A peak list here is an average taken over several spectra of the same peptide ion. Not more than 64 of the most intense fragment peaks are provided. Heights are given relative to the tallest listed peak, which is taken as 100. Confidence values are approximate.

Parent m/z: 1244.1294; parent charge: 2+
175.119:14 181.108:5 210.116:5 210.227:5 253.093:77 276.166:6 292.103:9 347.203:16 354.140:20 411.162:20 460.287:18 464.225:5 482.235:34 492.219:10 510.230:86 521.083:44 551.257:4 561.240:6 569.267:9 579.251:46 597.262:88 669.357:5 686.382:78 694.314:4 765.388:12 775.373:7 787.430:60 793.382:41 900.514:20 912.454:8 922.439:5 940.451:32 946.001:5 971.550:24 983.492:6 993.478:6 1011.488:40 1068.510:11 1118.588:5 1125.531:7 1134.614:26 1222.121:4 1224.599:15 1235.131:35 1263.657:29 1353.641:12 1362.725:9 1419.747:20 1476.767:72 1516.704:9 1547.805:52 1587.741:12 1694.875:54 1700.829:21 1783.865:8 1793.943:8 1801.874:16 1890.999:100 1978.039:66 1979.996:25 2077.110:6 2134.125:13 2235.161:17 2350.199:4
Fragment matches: 175.119 (y1) | 276.166 (y2) | 347.203 (y3) | 460.287 (y4) | 686.382 (y6) | 787.430 (y7) | 900.514 (y8) | 971.550 (y9) | 1134.614 (y10) | 1263.657 (y11) | 1362.725 (y12) | 1419.747 (y13) | 1476.767 (y14) | 1547.805 (y15) | 1694.875 (y16) | 1793.943 (y17) | 1890.999 (y18) | 946.001 (y18++) | 1978.039 (y19) | 2077.110 (y20) | 2134.125 (y21) | 2235.161 (y22) | 2350.199 (y23) | 253.093 (b2) | 354.140 (b3) | 411.162 (b4) | 510.230 (b5) | 597.262 (b6) | 694.314 (b7) | 793.382 (b8) | 940.451 (b9) | 1011.488 (b10) | 1068.510 (b11) | 1125.531 (b12) | 1224.599 (b13) | 1353.641 (b14) | 1516.704 (b15) | 1587.741 (b16) | 1700.829 (b17) | 1801.874 (b18) | 669.357 (y6-NH3) | 492.219 (b5-H2O) | 579.251 (b6-H2O) | 775.373 (b8-H2O) | 922.439 (b9-H2O) | 993.478 (b10-H2O) | 1783.865 (b18-H2O) | 482.235 (a5) | 569.267 (a6) | 765.388 (a8) | 912.454 (a9) | 983.492 (a10) | 1235.131 (p-H2O++)
Leading candidate: HDTGVSPVFAGGVEYAITPEIATR 99%
Mods: none
Elemental formula: C111H171N29O36
Backbone bonds with an ion: 22 of 23
Organism: Escherichia coli

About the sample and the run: Sample organism: Escherichia coli. Precursor fragmentation: HCD.